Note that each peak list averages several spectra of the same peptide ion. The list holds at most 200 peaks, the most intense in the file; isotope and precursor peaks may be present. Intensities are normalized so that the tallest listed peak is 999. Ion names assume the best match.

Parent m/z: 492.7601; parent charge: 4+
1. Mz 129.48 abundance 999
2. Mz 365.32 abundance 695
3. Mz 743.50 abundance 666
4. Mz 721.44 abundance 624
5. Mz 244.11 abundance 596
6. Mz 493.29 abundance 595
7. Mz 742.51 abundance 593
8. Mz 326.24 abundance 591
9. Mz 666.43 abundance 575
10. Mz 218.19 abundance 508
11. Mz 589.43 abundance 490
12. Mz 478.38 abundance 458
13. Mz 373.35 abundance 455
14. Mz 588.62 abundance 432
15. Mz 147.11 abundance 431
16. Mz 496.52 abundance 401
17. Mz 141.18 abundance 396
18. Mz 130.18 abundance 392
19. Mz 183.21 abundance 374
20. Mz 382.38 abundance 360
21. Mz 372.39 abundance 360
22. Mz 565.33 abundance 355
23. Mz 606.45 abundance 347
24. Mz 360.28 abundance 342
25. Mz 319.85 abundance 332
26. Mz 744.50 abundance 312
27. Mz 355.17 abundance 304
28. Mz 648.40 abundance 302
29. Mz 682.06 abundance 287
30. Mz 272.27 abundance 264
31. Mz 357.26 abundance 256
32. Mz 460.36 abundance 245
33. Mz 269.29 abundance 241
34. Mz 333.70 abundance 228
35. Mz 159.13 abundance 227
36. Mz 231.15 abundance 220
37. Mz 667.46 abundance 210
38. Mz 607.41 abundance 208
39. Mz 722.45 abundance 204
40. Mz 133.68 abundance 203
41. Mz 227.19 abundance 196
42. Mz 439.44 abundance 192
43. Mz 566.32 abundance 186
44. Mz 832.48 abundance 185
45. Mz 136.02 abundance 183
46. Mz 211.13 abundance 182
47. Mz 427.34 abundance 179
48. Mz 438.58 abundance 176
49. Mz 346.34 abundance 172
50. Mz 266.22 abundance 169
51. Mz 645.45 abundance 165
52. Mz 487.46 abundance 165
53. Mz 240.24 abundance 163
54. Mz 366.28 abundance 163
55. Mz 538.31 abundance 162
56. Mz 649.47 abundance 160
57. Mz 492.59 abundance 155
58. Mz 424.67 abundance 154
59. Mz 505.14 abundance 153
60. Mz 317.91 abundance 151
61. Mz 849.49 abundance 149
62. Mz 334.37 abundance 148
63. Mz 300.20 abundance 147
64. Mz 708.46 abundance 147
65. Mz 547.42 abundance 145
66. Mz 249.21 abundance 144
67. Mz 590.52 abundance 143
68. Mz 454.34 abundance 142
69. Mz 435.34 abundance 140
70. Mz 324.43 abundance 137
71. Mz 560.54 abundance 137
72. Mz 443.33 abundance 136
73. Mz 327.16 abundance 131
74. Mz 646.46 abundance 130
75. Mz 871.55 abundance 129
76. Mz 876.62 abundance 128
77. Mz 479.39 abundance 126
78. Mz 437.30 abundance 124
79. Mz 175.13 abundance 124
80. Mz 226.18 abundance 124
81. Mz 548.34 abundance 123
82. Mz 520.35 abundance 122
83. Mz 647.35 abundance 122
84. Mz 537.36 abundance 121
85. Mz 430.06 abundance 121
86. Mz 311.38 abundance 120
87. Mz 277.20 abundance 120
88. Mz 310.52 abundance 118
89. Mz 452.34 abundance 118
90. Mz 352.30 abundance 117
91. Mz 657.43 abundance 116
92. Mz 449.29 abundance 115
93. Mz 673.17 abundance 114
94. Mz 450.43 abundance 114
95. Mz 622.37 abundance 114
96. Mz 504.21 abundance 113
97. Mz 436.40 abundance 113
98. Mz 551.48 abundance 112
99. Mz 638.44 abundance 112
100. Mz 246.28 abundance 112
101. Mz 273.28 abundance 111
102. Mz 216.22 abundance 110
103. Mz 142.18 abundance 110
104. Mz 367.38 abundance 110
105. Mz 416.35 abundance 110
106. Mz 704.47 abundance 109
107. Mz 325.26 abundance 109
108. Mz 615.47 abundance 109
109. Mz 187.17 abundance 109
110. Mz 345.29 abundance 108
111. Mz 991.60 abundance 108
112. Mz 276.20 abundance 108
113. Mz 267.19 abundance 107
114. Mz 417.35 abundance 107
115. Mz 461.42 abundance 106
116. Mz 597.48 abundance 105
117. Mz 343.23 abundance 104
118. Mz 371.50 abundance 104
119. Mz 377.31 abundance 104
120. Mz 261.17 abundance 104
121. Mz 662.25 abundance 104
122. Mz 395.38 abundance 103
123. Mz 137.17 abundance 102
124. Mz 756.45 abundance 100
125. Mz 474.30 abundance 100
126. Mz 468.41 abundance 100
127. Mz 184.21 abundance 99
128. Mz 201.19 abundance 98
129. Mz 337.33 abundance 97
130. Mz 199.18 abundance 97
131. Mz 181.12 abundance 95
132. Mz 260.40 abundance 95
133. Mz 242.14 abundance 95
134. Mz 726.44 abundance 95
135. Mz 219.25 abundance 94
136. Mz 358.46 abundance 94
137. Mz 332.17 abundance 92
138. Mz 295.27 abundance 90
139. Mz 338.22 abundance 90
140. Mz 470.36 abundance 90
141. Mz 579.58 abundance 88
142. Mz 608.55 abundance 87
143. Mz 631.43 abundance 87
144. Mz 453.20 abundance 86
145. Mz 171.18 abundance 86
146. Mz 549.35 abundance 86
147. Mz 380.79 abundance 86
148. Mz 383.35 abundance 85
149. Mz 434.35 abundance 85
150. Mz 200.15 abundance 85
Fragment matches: 147.11 y1+ | 183.21 y3++ | 218.19 y2+ | 249.21 b2-NH3+ | 266.22 b2+ | 365.32 y3+ | 366.28 y3+ iso1 | 382.38 b7++ | 452.34 b4+ | 460.36 y4-H2O+ | 478.38 y4+ | 479.39 y4+ iso1 | 496.52 b9++ | 560.54 b10++ | 565.33 b5+ | 606.45 y5+ | 648.40 b6-H2O+ | 649.47 b6-H2O+ iso1 | 666.43 b6+ | 667.46 b6+ iso1 | 682.06 b12++ | 721.44 y6+ | 722.45 y6+ iso1 | 849.49 y7+ | 991.60 b9+
Candidates, best first:
- KHEGITPLDQQDQLFAK (0.99)
Modified residues: none
Elemental formula: C87H138N24O28
Calculated monoisotopic mass: 1967.0112 Da
Share of listed intensity explained: 26%
Order not shown by the fragments: K1-H2, E3-G4, L8-D9

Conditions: Origin (species): Zea mays. Method used for fragmentation: HCD. Fragment m/z values are accurate only to about 0.5.